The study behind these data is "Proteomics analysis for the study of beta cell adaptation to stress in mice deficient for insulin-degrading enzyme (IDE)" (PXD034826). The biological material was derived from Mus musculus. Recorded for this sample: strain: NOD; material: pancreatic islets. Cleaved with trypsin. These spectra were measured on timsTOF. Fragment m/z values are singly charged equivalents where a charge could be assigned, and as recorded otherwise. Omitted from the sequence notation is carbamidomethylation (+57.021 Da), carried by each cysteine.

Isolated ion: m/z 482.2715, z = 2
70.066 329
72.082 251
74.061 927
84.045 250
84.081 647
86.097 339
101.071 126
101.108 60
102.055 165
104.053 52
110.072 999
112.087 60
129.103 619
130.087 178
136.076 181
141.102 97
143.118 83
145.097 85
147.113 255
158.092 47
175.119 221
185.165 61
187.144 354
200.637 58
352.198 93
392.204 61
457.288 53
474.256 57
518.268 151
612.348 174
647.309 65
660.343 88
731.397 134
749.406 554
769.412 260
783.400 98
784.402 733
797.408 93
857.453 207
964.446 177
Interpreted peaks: 147.113 -> y1, 612.348 -> y6, 749.406 -> y7, 352.198 -> b3, 129.103 -> y1-H2O, 130.087 -> y1-NH3, 731.397 -> y7-H2O, 74.061 -> a1, 187.144 -> a2, 84.081 -> imm K-NH3, 86.097 -> imm L/I, 101.108 -> imm K, 110.072 -> imm H
Interpretation: TIHGLASHK
Estimated probability: 0.90
Next best: -
Mods: none | Elemental formula: C42H70N14O12 | Calculated mass: 962.5298 Da | Precursor mass error: -1.4 ppm | Bond coverage: 3 of 8 | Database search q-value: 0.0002 | From protein: Ensconsin (Map7, O88735) | Residues: 287-295 | Taxon: Mus musculus